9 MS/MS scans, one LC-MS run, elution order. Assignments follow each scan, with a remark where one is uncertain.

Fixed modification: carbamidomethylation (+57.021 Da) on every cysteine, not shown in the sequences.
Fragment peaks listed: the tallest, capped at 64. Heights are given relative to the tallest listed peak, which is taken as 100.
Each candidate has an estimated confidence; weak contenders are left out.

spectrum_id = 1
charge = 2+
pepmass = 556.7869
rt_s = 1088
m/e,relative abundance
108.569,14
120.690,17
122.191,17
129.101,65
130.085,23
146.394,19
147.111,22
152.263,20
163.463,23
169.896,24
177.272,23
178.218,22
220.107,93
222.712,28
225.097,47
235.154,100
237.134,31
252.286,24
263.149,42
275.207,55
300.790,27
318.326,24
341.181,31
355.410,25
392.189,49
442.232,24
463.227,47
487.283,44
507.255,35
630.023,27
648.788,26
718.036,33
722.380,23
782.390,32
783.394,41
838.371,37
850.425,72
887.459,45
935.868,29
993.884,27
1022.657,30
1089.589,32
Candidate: [+26.0157]-VHEAYPDKK (prob. 0.75)
Labelled peaks:
* 129.101 = y1-H2O
* 130.085 = y1-NH3
* 147.111 = y1
* 235.154 = a2
* 263.149 = b2
* 275.207 = y2
* 341.181 = int. PDK
* 392.189 = b3
* 463.227 = b4
* 487.283 = y4
* 838.371 = b7
* 850.425 = y7

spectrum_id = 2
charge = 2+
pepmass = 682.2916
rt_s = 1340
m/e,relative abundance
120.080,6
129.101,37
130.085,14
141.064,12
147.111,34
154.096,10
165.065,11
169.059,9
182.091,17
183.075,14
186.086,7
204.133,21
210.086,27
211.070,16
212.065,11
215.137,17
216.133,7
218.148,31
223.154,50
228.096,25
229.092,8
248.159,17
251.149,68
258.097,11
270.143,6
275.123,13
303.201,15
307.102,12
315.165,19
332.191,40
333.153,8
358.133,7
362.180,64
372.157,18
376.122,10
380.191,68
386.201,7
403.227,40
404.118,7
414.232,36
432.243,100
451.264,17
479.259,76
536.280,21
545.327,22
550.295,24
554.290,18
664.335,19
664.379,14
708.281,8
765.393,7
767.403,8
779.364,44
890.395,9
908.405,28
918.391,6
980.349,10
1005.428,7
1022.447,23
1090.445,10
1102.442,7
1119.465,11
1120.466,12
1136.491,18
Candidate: [+42.0106]-ANNNEDNFANAK (prob. 0.75)
Labelled peaks:
* 120.080 = imm F
* 129.101 = y1-H2O
* 130.085 = y1-NH3
* 147.111 = y1
* 210.086 = b2-H2O
* 211.070 = b2-NH3
* 218.148 = y2
* 228.096 = b2
* 315.165 = y3-NH3
* 332.191 = y3
* 333.153 = int. NFA
* 358.133 = int. NNE
* 386.201 = y4-NH3
* 403.227 = y4
* 550.295 = y5
* 664.335 = y6
* 779.364 = y7
* 890.395 = y8-H2O
* 908.405 = y8
* 1005.428 = y9-NH3
* 1022.447 = y9
* 1119.465 = y10-NH3
* 1120.466 = y10-NH3 M+1
* 1136.491 = y10

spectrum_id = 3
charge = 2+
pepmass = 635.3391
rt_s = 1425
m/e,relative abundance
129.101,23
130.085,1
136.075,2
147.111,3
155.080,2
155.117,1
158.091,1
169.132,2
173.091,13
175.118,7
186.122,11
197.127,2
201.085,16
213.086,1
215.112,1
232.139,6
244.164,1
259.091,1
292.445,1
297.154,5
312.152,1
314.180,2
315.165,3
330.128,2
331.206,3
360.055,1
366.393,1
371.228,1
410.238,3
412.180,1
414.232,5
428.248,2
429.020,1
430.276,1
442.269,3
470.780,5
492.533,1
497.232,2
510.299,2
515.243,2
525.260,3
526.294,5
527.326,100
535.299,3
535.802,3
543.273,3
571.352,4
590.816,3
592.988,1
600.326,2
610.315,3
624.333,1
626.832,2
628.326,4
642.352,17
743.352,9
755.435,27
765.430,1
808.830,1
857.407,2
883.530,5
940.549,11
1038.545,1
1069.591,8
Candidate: AEEGKLDPVVGR (prob. 0.99)
Theoretical neutral mass: 1268.6725 Da
Share of listed intensity explained: 82%
Labelled peaks:
* 158.091 = y1-NH3
* 169.132 = int. PV-CO
* 173.091 = a2
* 175.118 = y1
* 186.122 = int. GK
* 197.127 = int. PV
* 201.085 = b2
* 213.086 = int. DP
* 215.112 = y2-NH3
* 232.139 = y2
* 259.091 = int. EE
* 297.154 = int. EGK-H2O
* 312.152 = int. DPV
* 314.180 = y3-NH3
* 315.165 = int. EGK
* 330.128 = b3
* 331.206 = y3
* 414.232 = int. GKLD
* 428.248 = int. EGKL
* 430.276 = y4
* 442.269 = y8(2+)
* 470.780 = y9(2+)
* 497.232 = b5-H2O
* 510.299 = y5-NH3
* 515.243 = b5
* 526.294 = y10-H2O(2+)
* 527.326 = y5
* 535.299 = y10(2+)
* 535.802 = y10(2+) M+1
* 590.816 = y11-H2O(2+)
* 610.315 = b6-H2O
* 626.832 = precursor-NH3(2+)
* 628.326 = b6
* 642.352 = y6
* 743.352 = b7
* 755.435 = y7
* 883.530 = y8
* 940.549 = y9
* 1038.545 = b10
* 1069.591 = y10

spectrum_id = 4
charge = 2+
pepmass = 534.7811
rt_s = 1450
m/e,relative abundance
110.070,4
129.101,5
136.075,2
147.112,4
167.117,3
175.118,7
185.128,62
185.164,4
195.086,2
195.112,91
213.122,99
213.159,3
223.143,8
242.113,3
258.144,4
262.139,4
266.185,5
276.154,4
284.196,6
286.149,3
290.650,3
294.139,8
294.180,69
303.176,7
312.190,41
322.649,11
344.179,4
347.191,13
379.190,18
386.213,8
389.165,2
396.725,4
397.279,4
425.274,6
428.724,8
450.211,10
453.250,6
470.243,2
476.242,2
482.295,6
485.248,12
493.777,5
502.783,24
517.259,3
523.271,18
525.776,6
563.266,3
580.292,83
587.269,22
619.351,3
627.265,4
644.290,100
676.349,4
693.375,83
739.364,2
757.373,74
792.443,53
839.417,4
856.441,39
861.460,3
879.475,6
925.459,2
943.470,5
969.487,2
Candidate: [+26.0157]-VSVLGHM[+15.9949]QR (prob. 0.85)
Theoretical neutral mass: 1067.5546 Da
Share of listed intensity explained: 92%
Labelled peaks:
* 110.070 = imm H
* 175.118 = y1
* 185.128 = a2
* 185.164 = int. VL-CO
* 195.086 = int. GH
* 195.112 = b2-H2O
* 213.122 = b2
* 213.159 = int. VL
* 262.139 = y4-CH4SO(2+)
* 284.196 = a3
* 286.149 = y2-NH3
* 290.650 = y5-CH4SO(2+)
* 294.139 = y4(2+)
* 294.180 = b3-H2O
* 303.176 = y2
* 312.190 = b3
* 322.649 = y5(2+)
* 347.191 = y6-CH4SO(2+)
* 379.190 = y6(2+)
* 386.213 = y3-CH4SO
* 396.725 = y7-CH4SO(2+)
* 397.279 = a4
* 425.274 = b4
* 428.724 = y7(2+)
* 450.211 = y3
* 482.295 = b5
* 502.783 = precursor-CH4SO(2+)
* 523.271 = y4-CH4SO
* 525.776 = precursor-H2O(2+)
* 580.292 = y5-CH4SO
* 587.269 = y4
* 619.351 = b6
* 627.265 = y5-NH3
* 644.290 = y5
* 693.375 = y6-CH4SO
* 757.373 = y6
* 792.443 = y7-CH4SO
* 839.417 = y7-NH3
* 856.441 = y7
* 879.475 = y8-CH4SO
* 925.459 = y8-H2O
* 943.470 = y8

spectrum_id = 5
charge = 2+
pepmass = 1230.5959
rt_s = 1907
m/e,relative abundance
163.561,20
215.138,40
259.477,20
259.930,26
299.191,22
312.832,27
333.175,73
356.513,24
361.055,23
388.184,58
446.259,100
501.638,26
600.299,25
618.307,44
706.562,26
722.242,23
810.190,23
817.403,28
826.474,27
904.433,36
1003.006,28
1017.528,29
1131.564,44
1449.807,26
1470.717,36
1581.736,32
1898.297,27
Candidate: ELYASNALQTTHNLSAQGN[+0.9840]LGEK (prob. 0.90)
Theoretical neutral mass: 2459.1928 Da
Share of listed intensity explained: 60%
Labelled peaks:
* 215.138 = a2
* 333.175 = y3
* 388.184 = b3-H2O
* 446.259 = y4
* 600.299 = y6-H2O
* 618.307 = y6
* 817.403 = y8
* 904.433 = y9
* 1017.528 = y10
* 1131.564 = y11
* 1470.717 = y14
* 1581.736 = y15-NH3

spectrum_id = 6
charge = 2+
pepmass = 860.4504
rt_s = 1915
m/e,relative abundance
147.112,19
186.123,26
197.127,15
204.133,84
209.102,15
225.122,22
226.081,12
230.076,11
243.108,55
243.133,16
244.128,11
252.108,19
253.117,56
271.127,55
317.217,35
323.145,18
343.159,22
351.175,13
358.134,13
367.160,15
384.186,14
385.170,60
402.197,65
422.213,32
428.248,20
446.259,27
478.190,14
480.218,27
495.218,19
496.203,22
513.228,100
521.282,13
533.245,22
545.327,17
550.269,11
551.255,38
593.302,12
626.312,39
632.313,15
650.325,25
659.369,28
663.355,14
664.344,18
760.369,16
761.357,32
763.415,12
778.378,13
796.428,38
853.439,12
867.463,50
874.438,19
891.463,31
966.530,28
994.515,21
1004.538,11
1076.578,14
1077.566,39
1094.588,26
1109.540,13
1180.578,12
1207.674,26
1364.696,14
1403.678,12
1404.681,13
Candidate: [+42.0106]-LDNQIQVAHNVEIGK (prob. 0.85)
Theoretical neutral mass: 1718.8951 Da
Share of listed intensity explained: 69%
Labelled peaks:
* 147.112 = y1
* 186.123 = y2-H2O
* 204.133 = y2
* 209.102 = int. AH
* 230.076 = int. DN
* 243.108 = int. NQ
* 243.133 = a2
* 252.108 = int. HN
* 253.117 = b2-H2O
* 271.127 = b2
* 317.217 = y3
* 323.145 = int. AHN
* 343.159 = int. NVE
* 351.175 = int. HNV
* 358.134 = int. DNQ
* 367.160 = b3-H2O
* 385.170 = b3
* 422.213 = int. VAHN
* 428.248 = y4-H2O
* 446.259 = y4
* 480.218 = int. HNVE
* 495.218 = b4-H2O
* 496.203 = b4-NH3
* 513.228 = b4
* 545.327 = y5
* 626.312 = b5
* 659.369 = y6
* 796.428 = y7
* 853.439 = b7
* 867.463 = y8
* 966.530 = y9
* 1076.578 = y10-H2O
* 1077.566 = y10-NH3
* 1094.588 = y10
* 1207.674 = y11
* 1403.678 = b12
* 1404.681 = b12 M+1

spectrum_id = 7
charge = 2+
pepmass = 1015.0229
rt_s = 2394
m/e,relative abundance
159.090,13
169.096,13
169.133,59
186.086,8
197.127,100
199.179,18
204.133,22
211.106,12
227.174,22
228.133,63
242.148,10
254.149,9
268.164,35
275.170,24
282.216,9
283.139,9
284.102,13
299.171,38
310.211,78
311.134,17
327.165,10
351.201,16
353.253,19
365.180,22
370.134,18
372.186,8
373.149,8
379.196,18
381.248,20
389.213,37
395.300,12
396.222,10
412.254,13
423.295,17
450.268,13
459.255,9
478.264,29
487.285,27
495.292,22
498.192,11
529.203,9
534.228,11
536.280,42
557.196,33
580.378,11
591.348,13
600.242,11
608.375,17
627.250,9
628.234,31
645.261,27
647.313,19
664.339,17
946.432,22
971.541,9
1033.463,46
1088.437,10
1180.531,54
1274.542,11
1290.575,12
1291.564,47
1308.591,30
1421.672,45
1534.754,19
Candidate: LNAPVIIQFSN[-17.0265]GGAQFNAGK (prob. 0.70)
Labelled peaks:
* 169.096 = int. AP
* 169.133 = int. PV-CO
* 186.086 = int. NA
* 197.127 = int. PV
* 199.179 = int. II-CO
* 204.133 = y2
* 211.106 = b2-NH3
* 227.174 = int. II
* 228.133 = b2
* 242.148 = int. IQ
* 268.164 = int. APV
* 275.170 = y3
* 283.139 = int. NAP
* 299.171 = b3
* 310.211 = int. PVI
* 372.186 = y4-NH3
* 379.196 = b4-NH3
* 381.248 = int. APVI
* 389.213 = y4
* 396.222 = b4
* 423.295 = int. PVII
* 478.264 = b5-NH3
* 495.292 = b5
* 536.280 = y5
* 580.378 = a6
* 591.348 = b6-NH3
* 608.375 = b6
* 647.313 = y6-NH3
* 664.339 = y6
* 946.432 = y10
* 1033.463 = y11
* 1180.531 = y12
* 1290.575 = y13-H2O
* 1291.564 = y13-NH3
* 1308.591 = y13
* 1421.672 = y14
* 1534.754 = y15

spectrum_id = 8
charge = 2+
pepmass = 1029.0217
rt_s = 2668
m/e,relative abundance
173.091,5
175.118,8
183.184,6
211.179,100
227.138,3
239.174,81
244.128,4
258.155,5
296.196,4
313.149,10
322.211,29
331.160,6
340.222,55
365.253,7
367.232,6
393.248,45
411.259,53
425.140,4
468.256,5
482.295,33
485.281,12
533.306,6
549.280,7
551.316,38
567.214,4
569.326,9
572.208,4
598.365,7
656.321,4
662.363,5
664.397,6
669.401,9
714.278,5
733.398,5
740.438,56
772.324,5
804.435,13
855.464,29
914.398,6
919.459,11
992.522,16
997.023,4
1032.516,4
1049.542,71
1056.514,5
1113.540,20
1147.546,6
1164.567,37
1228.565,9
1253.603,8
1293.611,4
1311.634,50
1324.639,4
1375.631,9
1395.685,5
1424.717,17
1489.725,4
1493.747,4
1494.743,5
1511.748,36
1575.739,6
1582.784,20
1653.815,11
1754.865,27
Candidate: [+26.0157]-IVTAASLFDGHDAAINIM[+15.9949]R (prob. 0.90)
Theoretical neutral mass: 2056.0412 Da
Share of listed intensity explained: 91%
Labelled peaks:
* 173.091 = int. TA
* 175.118 = y1
* 211.179 = a2
* 239.174 = b2
* 244.128 = int. TAA
* 258.155 = y2-CH4SO
* 322.211 = b3-H2O
* 331.160 = int. TAAS
* 340.222 = b3
* 393.248 = b4-H2O
* 411.259 = b4
* 425.140 = int. DGHD
* 482.295 = b5
* 485.281 = y4-CH4SO
* 549.280 = y4
* 551.316 = b6-H2O
* 569.326 = b6
* 598.365 = y5-CH4SO
* 662.363 = y5
* 664.397 = b7-H2O
* 669.401 = y6-CH4SO
* 733.398 = y6
* 740.438 = y7-CH4SO
* 804.435 = y7
* 855.464 = y8-CH4SO
* 919.459 = y8
* 992.522 = y9-CH4SO
* 997.023 = precursor-CH4SO(2+)
* 1049.542 = y10-CH4SO
* 1056.514 = y9
* 1113.540 = y10
* 1164.567 = y11-CH4SO
* 1228.565 = y11
* 1253.603 = b12
* 1311.634 = y12-CH4SO
* 1324.639 = b13
* 1375.631 = y12
* 1395.685 = b14
* 1424.717 = y13-CH4SO
* 1511.748 = y14-CH4SO
* 1575.739 = y14
* 1582.784 = y15-CH4SO
* 1653.815 = y16-CH4SO
* 1754.865 = y17-CH4SO

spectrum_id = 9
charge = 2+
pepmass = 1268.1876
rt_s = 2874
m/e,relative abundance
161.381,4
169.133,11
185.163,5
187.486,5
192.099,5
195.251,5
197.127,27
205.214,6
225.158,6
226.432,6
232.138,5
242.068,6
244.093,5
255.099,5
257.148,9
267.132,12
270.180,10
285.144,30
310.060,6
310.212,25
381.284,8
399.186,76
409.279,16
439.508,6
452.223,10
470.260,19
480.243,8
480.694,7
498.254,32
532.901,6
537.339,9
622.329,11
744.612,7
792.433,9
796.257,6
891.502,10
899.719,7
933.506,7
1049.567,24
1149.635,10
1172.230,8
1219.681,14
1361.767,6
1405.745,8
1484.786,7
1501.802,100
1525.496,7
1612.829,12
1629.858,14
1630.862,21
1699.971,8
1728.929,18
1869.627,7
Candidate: [+42.0106]-LENVPVIVQPGQAVGTVGLAVGYGR (prob. 0.80)
Labelled peaks:
* 169.133 = int. VP-CO
* 197.127 = int. VP
* 232.138 = y2
* 244.093 = int. EN
* 257.148 = a2
* 267.132 = b2-H2O
* 270.180 = int. VGL
* 285.144 = b2
* 310.212 = int. PVI
* 399.186 = b3
* 409.279 = int. VPVI
* 452.223 = y4
* 470.260 = a4
* 480.243 = b4-H2O
* 498.254 = b4
* 537.339 = int. PVIVQ
* 622.329 = y6
* 792.433 = y8
* 891.502 = y9
* 1049.567 = y11
* 1219.681 = y13
* 1484.786 = y16-NH3
* 1501.802 = y16
* 1612.829 = y17-NH3
* 1629.858 = y17
* 1630.862 = y17 M+1
* 1728.929 = y18

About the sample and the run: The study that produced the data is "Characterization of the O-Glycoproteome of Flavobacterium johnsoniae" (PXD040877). The analysed material came from Flavobacterium johnsoniae UW101. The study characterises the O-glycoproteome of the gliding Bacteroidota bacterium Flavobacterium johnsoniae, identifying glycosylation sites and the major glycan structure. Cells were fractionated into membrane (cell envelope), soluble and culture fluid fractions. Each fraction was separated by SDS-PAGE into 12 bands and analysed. Conditions of this sample: strain: UW101; material: soluble fraction; extract: SDS-PAGE gel bands, trypsin digest. The protein sample was treated with trypsin for digestion. Measurements were performed with Orbitrap Fusion Lumos as the instrument.